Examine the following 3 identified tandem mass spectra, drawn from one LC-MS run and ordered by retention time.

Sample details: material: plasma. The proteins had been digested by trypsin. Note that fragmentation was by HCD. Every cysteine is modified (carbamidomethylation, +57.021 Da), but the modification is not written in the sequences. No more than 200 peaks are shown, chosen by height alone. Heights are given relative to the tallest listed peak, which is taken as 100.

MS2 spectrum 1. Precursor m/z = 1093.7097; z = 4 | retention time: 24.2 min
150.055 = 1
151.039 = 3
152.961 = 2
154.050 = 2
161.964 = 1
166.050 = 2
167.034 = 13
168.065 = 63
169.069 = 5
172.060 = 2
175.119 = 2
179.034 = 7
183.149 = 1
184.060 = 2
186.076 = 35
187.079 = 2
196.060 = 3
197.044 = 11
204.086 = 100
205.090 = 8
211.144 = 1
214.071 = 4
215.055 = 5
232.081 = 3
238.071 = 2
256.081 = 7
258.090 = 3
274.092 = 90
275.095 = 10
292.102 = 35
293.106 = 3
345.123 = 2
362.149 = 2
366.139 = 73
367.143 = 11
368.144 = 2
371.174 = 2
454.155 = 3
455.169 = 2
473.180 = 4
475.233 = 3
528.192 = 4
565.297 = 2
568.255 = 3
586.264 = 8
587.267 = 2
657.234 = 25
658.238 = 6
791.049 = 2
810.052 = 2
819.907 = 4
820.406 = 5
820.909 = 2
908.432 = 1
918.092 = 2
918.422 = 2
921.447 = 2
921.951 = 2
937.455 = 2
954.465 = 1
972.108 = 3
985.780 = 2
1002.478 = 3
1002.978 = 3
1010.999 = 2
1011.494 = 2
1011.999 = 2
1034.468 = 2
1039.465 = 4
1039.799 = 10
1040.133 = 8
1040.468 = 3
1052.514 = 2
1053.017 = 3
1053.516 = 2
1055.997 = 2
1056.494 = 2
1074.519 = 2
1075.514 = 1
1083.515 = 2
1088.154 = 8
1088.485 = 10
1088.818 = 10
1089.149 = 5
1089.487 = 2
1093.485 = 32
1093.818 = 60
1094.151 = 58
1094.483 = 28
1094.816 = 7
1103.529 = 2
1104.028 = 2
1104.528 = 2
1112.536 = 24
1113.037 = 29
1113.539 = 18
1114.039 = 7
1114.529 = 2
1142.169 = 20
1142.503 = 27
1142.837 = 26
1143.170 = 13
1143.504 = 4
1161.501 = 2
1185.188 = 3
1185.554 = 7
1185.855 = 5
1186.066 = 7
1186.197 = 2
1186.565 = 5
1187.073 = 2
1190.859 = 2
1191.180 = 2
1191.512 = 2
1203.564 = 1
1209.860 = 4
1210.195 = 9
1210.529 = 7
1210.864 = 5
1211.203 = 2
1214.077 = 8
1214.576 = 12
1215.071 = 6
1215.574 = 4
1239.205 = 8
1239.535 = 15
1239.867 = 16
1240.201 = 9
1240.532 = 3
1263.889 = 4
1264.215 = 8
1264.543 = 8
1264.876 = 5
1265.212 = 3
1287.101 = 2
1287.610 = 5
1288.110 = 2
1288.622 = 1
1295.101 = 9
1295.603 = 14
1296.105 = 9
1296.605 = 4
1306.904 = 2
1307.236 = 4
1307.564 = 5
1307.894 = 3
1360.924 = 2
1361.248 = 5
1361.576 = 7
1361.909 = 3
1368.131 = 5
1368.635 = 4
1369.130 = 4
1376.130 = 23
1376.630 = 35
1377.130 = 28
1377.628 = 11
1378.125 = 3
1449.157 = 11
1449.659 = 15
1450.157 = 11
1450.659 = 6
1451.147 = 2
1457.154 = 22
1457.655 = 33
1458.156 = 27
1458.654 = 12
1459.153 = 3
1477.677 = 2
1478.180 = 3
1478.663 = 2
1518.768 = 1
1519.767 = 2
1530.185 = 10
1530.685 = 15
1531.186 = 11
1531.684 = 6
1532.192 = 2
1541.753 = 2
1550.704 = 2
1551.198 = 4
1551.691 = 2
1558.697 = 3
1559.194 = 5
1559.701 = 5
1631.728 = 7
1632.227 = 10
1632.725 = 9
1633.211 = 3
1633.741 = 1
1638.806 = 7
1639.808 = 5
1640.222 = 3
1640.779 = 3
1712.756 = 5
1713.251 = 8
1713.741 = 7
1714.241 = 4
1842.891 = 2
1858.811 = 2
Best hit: IPCSQPPQIEHGTIN(+2350.83)SSR
Assignment confidence: 90%
Backbone bonds with an ion: 6 of 17
Fragment assignments: 168.07 -> HexNAc-2H2O oxonium, 169.07 -> HexNAc-2H2O oxonium isotope, 175.12 -> y1, 183.15 -> a2, 186.08 -> HexNAc-H2O oxonium, 187.08 -> HexNAc-H2O oxonium isotope, 204.09 -> HexNAc oxonium, 205.09 -> HexNAc oxonium isotope, 211.14 -> b2, 258.09 -> int. PC, 274.09 -> NeuAc-H2O oxonium, 275.10 -> NeuAc-H2O oxonium isotope, 292.10 -> NeuAc oxonium, 293.11 -> NeuAc oxonium isotope, 345.12 -> int. PCS, 366.14 -> HexHexNAc oxonium, 367.14 -> HexHexNAc oxonium isotope, 368.14 -> HexHexNAc oxonium 2nd isotope, 371.17 -> b3, 473.18 -> int. PCSQ, 528.19 -> Hex2HexNAc oxonium, 565.30 -> int. PPQIE, 568.26 -> b5-H2O, 586.26 -> b5, 587.27 -> b5 isotope, 657.23 -> HexHexNAcNeuAc oxonium, 658.24 -> HexHexNAcNeuAc oxonium isotope, 908.43 -> b8, 1011.00 -> Y0 2+, 1011.49 -> Y0 2+ isotope, 1012.00 -> Y0 2+ 2nd isotope, 1112.54 -> Y1 2+, 1113.04 -> Y1 2+ isotope, 1113.54 -> Y1 2+ 2nd isotope, 1114.04 -> Y1 2+ 3rd isotope, 1185.55 -> Y1+Fuc 2+, 1186.07 -> Y1+Fuc 2+ isotope, 1186.57 -> Y1+Fuc 2+ 2nd isotope, 1187.07 -> Y1+Fuc 2+ 3rd isotope, 1214.08 -> Y2 2+, 1214.58 -> Y2 2+ isotope, 1215.07 -> Y2 2+ 2nd isotope, 1215.57 -> Y2 2+ 3rd isotope, 1287.10 -> Y2+Fuc 2+, 1287.61 -> b11, 1288.62 -> b11 isotope, 1295.10 -> Y3 2+, 1295.60 -> Y3 2+ isotope, 1296.11 -> Y3 2+ 2nd isotope, 1296.61 -> Y3 2+ 3rd isotope, 1376.13 -> Y4 2+, 1376.63 -> Y4 2+ isotope, 1377.13 -> Y4 2+ 2nd isotope, 1377.63 -> Y4 2+ 3rd isotope, 1457.15 -> Y5 2+, 1457.66 -> Y5 2+ isotope, 1458.16 -> Y5 2+ 2nd isotope, 1458.65 -> Y5 2+ 3rd isotope, 1541.75 -> b14-NH3

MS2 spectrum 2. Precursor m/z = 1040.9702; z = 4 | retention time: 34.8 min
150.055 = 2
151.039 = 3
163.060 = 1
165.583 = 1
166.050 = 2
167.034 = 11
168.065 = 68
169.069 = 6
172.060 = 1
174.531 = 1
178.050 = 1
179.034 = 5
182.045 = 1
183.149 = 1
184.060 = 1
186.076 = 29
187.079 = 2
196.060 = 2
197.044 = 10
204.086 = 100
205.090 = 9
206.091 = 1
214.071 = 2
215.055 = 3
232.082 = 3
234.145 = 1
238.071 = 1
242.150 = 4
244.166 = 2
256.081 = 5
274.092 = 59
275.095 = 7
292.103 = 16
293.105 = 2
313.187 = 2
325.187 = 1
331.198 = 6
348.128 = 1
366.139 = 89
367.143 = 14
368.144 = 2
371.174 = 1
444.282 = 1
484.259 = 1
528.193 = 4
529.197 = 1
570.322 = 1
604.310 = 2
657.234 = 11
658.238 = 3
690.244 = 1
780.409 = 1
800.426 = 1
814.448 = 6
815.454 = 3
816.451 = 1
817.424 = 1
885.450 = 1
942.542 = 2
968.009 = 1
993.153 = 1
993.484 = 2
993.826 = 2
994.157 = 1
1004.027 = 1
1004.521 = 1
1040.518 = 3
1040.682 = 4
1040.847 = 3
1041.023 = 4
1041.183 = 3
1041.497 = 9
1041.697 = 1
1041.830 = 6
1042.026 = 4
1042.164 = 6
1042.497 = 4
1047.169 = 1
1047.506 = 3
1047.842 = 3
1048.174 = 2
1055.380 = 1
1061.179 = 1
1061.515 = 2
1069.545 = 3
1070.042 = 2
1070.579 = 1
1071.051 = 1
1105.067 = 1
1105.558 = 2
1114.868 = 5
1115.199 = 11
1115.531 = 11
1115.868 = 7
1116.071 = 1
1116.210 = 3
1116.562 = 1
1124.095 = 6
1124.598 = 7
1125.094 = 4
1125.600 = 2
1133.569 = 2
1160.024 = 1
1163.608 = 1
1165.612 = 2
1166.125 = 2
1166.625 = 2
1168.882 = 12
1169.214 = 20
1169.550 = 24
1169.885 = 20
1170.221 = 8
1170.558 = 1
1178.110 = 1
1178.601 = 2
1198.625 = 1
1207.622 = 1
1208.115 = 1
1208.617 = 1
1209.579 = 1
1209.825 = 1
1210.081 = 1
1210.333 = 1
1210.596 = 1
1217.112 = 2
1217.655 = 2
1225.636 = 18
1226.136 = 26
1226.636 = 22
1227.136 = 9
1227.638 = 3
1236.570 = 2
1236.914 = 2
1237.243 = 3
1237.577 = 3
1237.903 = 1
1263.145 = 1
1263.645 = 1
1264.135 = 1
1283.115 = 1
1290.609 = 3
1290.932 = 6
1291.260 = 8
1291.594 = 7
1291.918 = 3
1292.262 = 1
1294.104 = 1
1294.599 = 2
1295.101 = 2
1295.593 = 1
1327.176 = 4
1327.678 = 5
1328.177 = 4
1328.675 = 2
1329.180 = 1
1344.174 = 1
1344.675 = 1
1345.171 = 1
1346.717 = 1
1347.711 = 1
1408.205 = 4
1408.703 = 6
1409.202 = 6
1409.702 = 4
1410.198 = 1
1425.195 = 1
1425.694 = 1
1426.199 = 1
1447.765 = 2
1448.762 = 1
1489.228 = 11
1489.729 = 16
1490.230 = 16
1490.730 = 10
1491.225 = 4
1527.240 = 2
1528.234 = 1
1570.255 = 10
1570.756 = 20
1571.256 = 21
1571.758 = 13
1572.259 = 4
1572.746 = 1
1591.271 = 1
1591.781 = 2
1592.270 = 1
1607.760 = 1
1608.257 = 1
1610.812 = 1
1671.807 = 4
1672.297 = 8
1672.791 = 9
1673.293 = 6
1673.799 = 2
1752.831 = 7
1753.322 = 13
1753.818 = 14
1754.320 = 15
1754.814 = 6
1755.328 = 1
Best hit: LQAPLN(+1913.68)YTEFQKPICLPSK
Assignment confidence: 90%
Backbone bonds with an ion: 11 of 18
Fragment assignments: 168.07 -> HexNAc-2H2O oxonium, 169.07 -> HexNAc-2H2O oxonium isotope, 186.08 -> HexNAc-H2O oxonium, 187.08 -> HexNAc-H2O oxonium isotope, 204.09 -> HexNAc oxonium, 205.09 -> HexNAc oxonium isotope, 206.09 -> HexNAc oxonium 2nd isotope, 242.15 -> b2, 274.09 -> NeuAc-H2O oxonium, 275.10 -> NeuAc-H2O oxonium isotope, 292.10 -> NeuAc oxonium, 293.11 -> NeuAc oxonium isotope, 313.19 -> b3, 325.19 -> int. PLN, 331.20 -> y3, 366.14 -> HexHexNAc oxonium, 367.14 -> HexHexNAc oxonium isotope, 368.14 -> HexHexNAc oxonium 2nd isotope, 371.17 -> int. PIC, 444.28 -> y4, 484.26 -> int. PICL, 528.19 -> Hex2HexNAc oxonium, 529.20 -> Hex2HexNAc oxonium isotope, 604.31 -> y5, 657.23 -> HexHexNAcNeuAc oxonium, 658.24 -> HexHexNAcNeuAc oxonium isotope, 814.45 -> y7, 815.45 -> y7 isotope, 816.45 -> y7 2nd isotope, 942.54 -> y8, 968.01 -> y16 2+, 993.15 -> Y4 3+, 993.48 -> Y4 3+ isotope, 993.83 -> Y4 3+ 2nd isotope, 994.16 -> Y4 3+ 3rd isotope, 1124.10 -> Y0 2+, 1124.60 -> Y0 2+ isotope, 1125.09 -> Y0 2+ 2nd isotope, 1125.60 -> Y0 2+ 3rd isotope, 1217.66 -> y10, 1225.64 -> Y1 2+, 1226.14 -> Y1 2+ isotope, 1226.64 -> Y1 2+ 2nd isotope, 1227.14 -> Y1 2+ 3rd isotope, 1327.18 -> Y2 2+, 1327.68 -> Y2 2+ isotope, 1328.18 -> Y2 2+ 2nd isotope, 1328.68 -> Y2 2+ 3rd isotope, 1346.72 -> y11, 1347.71 -> y11 isotope, 1408.21 -> Y3 2+, 1408.70 -> Y3 2+ isotope, 1409.20 -> Y3 2+ 2nd isotope, 1409.70 -> Y3 2+ 3rd isotope, 1447.77 -> y12, 1448.76 -> y12 isotope, 1489.23 -> Y4 2+, 1489.73 -> Y4 2+ isotope, 1490.23 -> Y4 2+ 2nd isotope, 1490.73 -> Y4 2+ 3rd isotope, 1570.26 -> Y5 2+, 1570.76 -> Y5 2+ isotope, 1571.26 -> Y5 2+ 2nd isotope, 1571.76 -> Y5 2+ 3rd isotope, 1610.81 -> y13

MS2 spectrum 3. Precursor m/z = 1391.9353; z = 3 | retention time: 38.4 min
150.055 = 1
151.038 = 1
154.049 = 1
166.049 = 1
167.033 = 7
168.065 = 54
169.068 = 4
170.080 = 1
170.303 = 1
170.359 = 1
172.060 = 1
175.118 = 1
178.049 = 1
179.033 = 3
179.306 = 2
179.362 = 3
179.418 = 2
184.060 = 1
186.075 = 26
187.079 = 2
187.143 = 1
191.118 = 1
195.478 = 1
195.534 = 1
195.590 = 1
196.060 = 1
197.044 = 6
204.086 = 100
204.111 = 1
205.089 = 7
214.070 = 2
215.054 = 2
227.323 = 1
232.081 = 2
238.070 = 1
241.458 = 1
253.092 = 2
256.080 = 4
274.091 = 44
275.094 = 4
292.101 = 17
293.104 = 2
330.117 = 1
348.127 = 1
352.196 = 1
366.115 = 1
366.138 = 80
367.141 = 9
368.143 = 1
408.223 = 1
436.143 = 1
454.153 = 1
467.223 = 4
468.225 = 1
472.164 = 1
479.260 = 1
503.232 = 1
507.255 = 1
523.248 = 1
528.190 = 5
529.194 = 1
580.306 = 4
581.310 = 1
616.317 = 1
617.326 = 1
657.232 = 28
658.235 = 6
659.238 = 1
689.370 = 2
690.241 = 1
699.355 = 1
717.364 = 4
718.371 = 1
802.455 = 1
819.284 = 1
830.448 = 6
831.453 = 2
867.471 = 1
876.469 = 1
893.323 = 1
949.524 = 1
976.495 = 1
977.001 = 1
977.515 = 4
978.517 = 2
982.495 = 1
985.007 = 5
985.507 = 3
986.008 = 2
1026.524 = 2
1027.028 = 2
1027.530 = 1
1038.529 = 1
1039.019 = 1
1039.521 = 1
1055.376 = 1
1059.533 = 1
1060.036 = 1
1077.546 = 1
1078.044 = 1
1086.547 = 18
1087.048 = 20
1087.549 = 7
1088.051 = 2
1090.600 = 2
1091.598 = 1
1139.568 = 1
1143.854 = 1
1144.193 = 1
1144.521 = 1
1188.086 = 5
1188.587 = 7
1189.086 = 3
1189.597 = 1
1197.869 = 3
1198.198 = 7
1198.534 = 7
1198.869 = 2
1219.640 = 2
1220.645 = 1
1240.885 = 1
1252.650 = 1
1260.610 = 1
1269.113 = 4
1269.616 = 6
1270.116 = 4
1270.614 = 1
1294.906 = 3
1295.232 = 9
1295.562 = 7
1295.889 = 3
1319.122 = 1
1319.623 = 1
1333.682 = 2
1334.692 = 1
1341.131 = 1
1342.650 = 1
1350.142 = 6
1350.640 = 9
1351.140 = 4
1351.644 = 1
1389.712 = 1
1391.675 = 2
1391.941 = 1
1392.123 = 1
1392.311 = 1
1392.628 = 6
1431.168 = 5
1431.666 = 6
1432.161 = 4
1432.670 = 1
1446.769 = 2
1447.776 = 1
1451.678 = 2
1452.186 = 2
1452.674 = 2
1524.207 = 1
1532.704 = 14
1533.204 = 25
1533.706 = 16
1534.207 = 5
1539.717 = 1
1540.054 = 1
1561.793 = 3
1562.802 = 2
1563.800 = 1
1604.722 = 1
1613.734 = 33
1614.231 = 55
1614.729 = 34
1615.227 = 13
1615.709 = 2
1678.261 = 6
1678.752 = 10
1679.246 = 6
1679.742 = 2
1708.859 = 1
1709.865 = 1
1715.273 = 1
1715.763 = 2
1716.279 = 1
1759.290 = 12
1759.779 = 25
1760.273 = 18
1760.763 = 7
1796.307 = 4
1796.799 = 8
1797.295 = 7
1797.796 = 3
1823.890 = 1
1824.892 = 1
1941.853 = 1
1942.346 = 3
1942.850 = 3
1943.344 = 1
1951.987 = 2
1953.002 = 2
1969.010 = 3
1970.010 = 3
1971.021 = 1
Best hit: TIHDLHLFIENIDFN(+2204.77)K
Assignment confidence: 90%
Backbone bonds with an ion: 12 of 15
Fragment assignments: 168.07 -> HexNAc-2H2O oxonium, 169.07 -> HexNAc-2H2O oxonium isotope, 186.08 -> HexNAc-H2O oxonium, 187.08 -> HexNAc-H2O oxonium isotope, 204.09 -> HexNAc oxonium, 205.09 -> HexNAc oxonium isotope, 253.09 -> int. HD, 274.09 -> NeuAc-H2O oxonium, 275.09 -> NeuAc-H2O oxonium isotope, 292.10 -> NeuAc oxonium, 293.10 -> NeuAc oxonium isotope, 352.20 -> b3, 366.14 -> HexHexNAc oxonium, 367.14 -> HexHexNAc oxonium isotope, 368.14 -> HexHexNAc oxonium 2nd isotope, 408.22 -> y3, 467.22 -> b4, 468.23 -> b4 isotope, 479.26 -> int. IHDL, 503.23 -> int. HDLH, 528.19 -> Hex2HexNAc oxonium, 529.19 -> Hex2HexNAc oxonium isotope, 580.31 -> b5, 581.31 -> b5 isotope, 657.23 -> HexHexNAcNeuAc oxonium, 658.24 -> HexHexNAcNeuAc oxonium isotope, 659.24 -> HexHexNAcNeuAc oxonium 2nd isotope, 689.37 -> a6, 717.36 -> b6, 718.37 -> b6 isotope, 802.46 -> a7, 830.45 -> b7, 831.45 -> b7 isotope, 949.52 -> a8, 977.52 -> b8, 978.52 -> b8 isotope, 985.01 -> Y0 2+, 985.51 -> Y0 2+ isotope, 986.01 -> Y0 2+ 2nd isotope, 1086.55 -> Y1 2+, 1087.05 -> Y1 2+ isotope, 1087.55 -> Y1 2+ 2nd isotope, 1088.05 -> Y1 2+ 3rd isotope, 1090.60 -> b9, 1091.60 -> b9 isotope, 1188.09 -> Y2 2+, 1188.59 -> Y2 2+ isotope, 1189.09 -> Y2 2+ 2nd isotope, 1189.60 -> Y2 2+ 3rd isotope, 1219.64 -> b10, 1220.65 -> b10 isotope, 1269.11 -> Y3 2+, 1269.62 -> Y3 2+ isotope, 1270.12 -> Y3 2+ 2nd isotope, 1270.61 -> Y3 2+ 3rd isotope, 1333.68 -> b11, 1334.69 -> b11 isotope, 1350.14 -> Y4 2+, 1350.64 -> Y4 2+ isotope, 1351.14 -> Y4 2+ 2nd isotope, 1351.64 -> Y4 2+ 3rd isotope, 1431.17 -> Y5 2+, 1431.67 -> Y5 2+ isotope, 1432.16 -> Y5 2+ 2nd isotope, 1432.67 -> Y5 2+ 3rd isotope, 1446.77 -> b12, 1447.78 -> b12 isotope, 1561.79 -> b13, 1562.80 -> b13 isotope, 1563.80 -> b13 2nd isotope, 1708.86 -> b14, 1709.87 -> b14 isotope, 1969.01 -> Y0, 1970.01 -> Y0 isotope, 1971.02 -> Y0 2nd isotope